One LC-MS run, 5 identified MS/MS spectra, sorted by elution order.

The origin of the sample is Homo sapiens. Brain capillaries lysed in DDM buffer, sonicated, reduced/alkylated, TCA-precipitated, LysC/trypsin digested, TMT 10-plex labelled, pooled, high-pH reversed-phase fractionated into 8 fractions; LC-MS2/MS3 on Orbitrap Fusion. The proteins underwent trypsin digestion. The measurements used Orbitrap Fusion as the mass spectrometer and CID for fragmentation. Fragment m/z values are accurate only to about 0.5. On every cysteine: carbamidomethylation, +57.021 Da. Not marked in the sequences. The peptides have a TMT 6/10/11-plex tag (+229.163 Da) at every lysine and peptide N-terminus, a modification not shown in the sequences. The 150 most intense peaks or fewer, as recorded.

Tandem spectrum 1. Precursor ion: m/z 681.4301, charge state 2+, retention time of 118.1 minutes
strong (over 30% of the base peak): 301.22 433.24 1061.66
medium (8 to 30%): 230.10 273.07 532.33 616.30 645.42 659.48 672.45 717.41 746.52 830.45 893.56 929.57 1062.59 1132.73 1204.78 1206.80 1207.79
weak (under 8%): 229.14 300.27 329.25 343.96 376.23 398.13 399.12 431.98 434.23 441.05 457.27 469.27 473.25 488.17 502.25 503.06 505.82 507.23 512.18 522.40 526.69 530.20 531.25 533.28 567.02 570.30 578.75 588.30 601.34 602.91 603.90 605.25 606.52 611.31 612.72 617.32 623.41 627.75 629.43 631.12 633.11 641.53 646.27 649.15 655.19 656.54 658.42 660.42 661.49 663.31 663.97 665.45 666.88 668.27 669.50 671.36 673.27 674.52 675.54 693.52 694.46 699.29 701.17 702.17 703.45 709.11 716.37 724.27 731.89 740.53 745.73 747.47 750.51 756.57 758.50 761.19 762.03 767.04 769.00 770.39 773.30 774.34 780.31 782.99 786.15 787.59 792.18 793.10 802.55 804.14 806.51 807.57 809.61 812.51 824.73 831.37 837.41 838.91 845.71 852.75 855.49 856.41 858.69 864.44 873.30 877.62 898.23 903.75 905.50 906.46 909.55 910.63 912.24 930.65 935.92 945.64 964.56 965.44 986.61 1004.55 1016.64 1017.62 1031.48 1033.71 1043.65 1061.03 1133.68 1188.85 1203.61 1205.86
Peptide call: VQLVSVMK, highly likely, 90%
Calculated mass: 1360.8518 Da
Precursor error: -4.5 ppm
Intensity explained: 14%
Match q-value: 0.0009
Protein: Neurochondrin (NCDN, Q9UBB6)
Precursor neutral mass: 1360.846 Da
Annotation: a1 301.22, y1 376.23, b2 457.27, b3 570.30, b4 669.50, precursor-H2O^2 672.45, y4 693.52, y4+i 694.46, b5 756.57, b7 986.61, y7 1033.71

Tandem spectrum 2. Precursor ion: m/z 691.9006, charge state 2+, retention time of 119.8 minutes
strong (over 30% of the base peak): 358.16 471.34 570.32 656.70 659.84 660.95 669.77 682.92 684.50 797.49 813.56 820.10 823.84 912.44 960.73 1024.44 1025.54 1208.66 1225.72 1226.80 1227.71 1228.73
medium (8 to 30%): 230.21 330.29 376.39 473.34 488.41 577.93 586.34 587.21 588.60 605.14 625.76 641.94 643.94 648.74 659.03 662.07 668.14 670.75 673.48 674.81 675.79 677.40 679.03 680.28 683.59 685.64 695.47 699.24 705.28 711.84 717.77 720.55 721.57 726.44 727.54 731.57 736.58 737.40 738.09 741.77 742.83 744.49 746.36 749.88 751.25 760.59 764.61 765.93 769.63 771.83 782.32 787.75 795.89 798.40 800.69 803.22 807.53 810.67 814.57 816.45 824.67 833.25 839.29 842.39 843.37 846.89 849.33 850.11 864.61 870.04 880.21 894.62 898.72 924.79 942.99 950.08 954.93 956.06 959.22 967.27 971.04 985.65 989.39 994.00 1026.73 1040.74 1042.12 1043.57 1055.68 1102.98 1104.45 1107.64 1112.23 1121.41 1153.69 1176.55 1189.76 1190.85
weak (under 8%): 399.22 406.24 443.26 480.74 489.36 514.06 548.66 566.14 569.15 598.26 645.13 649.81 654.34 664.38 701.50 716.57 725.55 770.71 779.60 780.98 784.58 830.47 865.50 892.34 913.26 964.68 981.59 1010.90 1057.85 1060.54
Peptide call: QLVNIYFTR, almost certain, 99%
Calculated mass: 1381.7921 Da
Precursor error: -3.9 ppm
Intensity explained: 25%
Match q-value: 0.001
Protein: E3 ubiquitin-protein ligase HACE1 (HACE1, Q8IYU2)
Precursor neutral mass: 1381.787 Da
Annotation: a1 330.29, b1 358.16, y3-NH3 406.24, a2 443.26, b2 471.34, b3 570.32, y4 586.34, precursor-H2O^2 682.92, b4 684.50, b4+i 685.64, b5-H2O 779.60, b5 797.49, b5+i 798.40, y6 813.56, y6+i 814.57, y7 912.44, y7+i 913.26, y8 1025.54, y8+i 1026.73, b7 1107.64, b8 1208.66

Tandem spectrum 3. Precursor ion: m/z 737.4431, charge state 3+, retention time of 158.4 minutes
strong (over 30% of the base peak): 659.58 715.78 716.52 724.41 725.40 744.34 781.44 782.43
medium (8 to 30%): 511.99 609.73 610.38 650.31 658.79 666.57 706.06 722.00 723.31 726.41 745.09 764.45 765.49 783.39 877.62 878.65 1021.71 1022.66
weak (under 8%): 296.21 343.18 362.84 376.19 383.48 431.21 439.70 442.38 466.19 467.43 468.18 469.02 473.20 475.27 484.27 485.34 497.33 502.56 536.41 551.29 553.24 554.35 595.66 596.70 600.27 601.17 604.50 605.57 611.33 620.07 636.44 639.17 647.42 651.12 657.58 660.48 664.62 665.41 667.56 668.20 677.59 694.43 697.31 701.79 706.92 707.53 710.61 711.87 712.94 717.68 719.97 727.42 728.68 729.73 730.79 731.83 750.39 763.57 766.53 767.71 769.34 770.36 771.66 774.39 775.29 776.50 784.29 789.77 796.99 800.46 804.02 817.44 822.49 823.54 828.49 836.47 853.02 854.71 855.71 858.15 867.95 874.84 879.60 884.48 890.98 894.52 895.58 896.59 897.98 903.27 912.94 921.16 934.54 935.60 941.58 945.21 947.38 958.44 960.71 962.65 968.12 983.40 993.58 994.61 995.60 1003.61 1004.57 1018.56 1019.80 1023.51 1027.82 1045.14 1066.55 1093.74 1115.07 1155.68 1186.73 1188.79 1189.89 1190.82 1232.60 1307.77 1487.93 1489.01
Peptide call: APAPVVLGSPVVLGPPVGQAR, almost certain, 99%
Calculated mass: 2209.3150 Da
Precursor error: -3.4 ppm
Intensity explained: 32%
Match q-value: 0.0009
Protein: Zinc finger protein 574 (ZNF574, Q6ZN55)
Precursor neutral mass: 2209.307 Da
Annotation: y4 431.21, b11^2 609.73, y6-NH3 610.38, y6-NH3+i 611.33, b5-H2O 647.42, b5 665.41, b13^2 715.78, y7 724.41, b14^2 744.34, b6 or y8-NH3 764.45, y8 781.44, b7 877.62, y9 894.52, b8 934.54, y10 993.58, b9-H2O 1003.61, b9 1021.71

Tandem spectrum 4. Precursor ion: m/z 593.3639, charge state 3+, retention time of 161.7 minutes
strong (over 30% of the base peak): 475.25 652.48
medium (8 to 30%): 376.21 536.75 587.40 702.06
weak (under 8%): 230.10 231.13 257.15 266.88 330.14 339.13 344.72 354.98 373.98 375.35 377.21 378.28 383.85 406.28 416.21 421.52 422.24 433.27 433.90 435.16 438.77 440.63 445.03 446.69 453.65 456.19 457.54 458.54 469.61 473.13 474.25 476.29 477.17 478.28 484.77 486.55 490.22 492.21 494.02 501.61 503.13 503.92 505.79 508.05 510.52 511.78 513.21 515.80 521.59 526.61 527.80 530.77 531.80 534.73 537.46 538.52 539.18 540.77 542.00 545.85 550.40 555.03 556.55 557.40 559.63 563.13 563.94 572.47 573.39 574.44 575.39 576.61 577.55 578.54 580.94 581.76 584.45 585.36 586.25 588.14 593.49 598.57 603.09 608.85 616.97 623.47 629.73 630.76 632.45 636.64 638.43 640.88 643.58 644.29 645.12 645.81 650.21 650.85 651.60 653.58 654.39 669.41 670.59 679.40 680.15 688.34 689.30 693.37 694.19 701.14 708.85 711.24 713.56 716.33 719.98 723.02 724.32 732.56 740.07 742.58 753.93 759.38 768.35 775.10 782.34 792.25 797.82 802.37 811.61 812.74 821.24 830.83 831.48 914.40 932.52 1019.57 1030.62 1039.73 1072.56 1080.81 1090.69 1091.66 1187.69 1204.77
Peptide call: LLFEVTSANVVK, almost certain, 99%
Calculated mass: 1777.0755 Da
Precursor error: -3.2 ppm
Intensity explained: 61%
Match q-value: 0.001
Protein: Sorting nexin-21 (SNX21, Q969T3)
Precursor neutral mass: 1777.070 Da
Annotation: y1 376.21, y1+i 377.21, y7^2 474.25, y2 475.25, y2+i 476.29, b8-H2O^2 536.75, b8^2 545.85, y3 574.44, a3 575.39, b3-H2O 585.36, b3-H2O+i 586.25, precursor-H2O^3 587.40, b10^2 652.48, y4 688.34, y4+i 689.30, b11^2 702.06, b5 831.48, b8-H2O 1072.56

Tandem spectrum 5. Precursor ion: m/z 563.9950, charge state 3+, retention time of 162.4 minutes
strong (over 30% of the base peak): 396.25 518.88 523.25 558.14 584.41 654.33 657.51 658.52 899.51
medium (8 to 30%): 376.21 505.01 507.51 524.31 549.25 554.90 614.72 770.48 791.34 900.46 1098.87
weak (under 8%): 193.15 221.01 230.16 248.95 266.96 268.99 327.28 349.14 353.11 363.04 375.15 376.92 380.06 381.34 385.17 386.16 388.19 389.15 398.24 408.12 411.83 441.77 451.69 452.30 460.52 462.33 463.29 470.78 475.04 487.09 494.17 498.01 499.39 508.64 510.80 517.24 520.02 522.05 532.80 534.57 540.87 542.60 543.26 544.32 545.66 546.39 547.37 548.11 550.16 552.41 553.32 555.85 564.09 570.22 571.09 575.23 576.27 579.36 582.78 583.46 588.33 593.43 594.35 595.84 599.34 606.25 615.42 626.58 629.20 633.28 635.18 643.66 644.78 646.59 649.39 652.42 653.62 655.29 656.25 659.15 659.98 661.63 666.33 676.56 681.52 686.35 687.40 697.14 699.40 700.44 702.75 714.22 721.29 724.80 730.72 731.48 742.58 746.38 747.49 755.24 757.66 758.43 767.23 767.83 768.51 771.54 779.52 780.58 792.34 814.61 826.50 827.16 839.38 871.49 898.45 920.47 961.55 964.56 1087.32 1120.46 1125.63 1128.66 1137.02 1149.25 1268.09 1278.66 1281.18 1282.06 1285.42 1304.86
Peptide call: SVAGILEHMFK, almost certain, 99%
Calculated mass: 1688.9689 Da
Precursor error: -3.4 ppm
Intensity explained: 55%
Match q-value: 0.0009
Protein: NAD(+) hydrolase SARM1 (SARM1, Q6SZW1)
Precursor neutral mass: 1688.963 Da
Annotation: y1 376.21, y4^2 396.25, y6^2 517.24, b8^2 518.88, y2 523.25, y2+i 524.31, precursor-H2O^3 558.14, b9^2 584.41, y3 654.33, y3+i 655.29, b5 or b10^2 657.51, b6 770.48, b6+i 771.54, y4 791.34, y4+i 792.34, b7 899.51, b7+i 900.46, y5 920.47